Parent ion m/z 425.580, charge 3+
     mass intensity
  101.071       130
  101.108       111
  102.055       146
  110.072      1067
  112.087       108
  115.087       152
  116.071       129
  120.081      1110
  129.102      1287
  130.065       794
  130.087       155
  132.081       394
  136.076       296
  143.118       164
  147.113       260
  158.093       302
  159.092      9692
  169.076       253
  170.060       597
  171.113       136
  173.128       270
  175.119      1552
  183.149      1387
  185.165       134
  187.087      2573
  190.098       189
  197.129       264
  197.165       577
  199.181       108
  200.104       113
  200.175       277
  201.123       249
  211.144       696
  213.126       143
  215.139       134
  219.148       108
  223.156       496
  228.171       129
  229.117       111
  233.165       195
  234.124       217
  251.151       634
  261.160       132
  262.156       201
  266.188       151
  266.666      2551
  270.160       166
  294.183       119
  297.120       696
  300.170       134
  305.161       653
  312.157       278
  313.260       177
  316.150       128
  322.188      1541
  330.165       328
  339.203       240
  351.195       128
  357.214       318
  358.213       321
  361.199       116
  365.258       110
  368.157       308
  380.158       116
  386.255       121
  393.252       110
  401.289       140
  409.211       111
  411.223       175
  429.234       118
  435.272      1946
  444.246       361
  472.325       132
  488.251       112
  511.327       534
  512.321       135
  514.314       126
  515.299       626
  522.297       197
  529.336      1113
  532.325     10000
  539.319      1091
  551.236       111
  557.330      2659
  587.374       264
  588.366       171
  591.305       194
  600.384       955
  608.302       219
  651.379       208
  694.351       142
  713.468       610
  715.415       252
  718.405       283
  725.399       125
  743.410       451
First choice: KVESLWPIFR
Estimated probability: 99%
Close rivals: -
Modifications: none; Molecular formula: C62H95N15O14; Explained intensity: 68%; Backbone bonds with an ion: 8 of 9; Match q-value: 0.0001; Protein's organism: Homo sapiens; Observed mass: 1273.718 Da; Residues whose order the peaks leave open: K1-V2
Annotation: y1 (175.119) | y2 (322.188) | y3 (435.272) | y4 (532.325) | y4 2+ (266.666) | y5 (718.405) | b2 (228.171) | b3 (357.214) | b4 (444.246) | b5 (557.330) | b6 (743.410) | y1-NH3 (158.093) | y2-NH3 (305.161) | y4-H2O (514.314) | y4-NH3 (515.299) | y5-NH3 2+ (351.195) | b2-NH3 (211.144) | b3-H2O (339.203) | b5-H2O (539.319) | b5-H2O 2+ (270.160) | b6-H2O (725.399) | a1 (101.108) | a2 (200.175) | a5 (529.336) | a6 (715.415) | int. SL-CO (173.128) | int. SL (201.123) | int. VE (229.117) | int. IF-CO (233.165) | int. IF (261.160) | int. LW (300.170) | int. ESL-H2O (312.157) | int. VES (316.150) | int. ESL (330.165) | int. PIF (358.213) | int. VESL (429.234) | E immonium (102.055) | R-NH3 immonium (112.087) | F immonium (120.081) | W immonium (159.092)

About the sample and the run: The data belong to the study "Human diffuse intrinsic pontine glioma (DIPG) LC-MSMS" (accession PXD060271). The biological material was derived from Homo sapiens. The digest was prepared with trypsin. The fragmentation method was HCD, and the measurements were made on Q Exactive HF.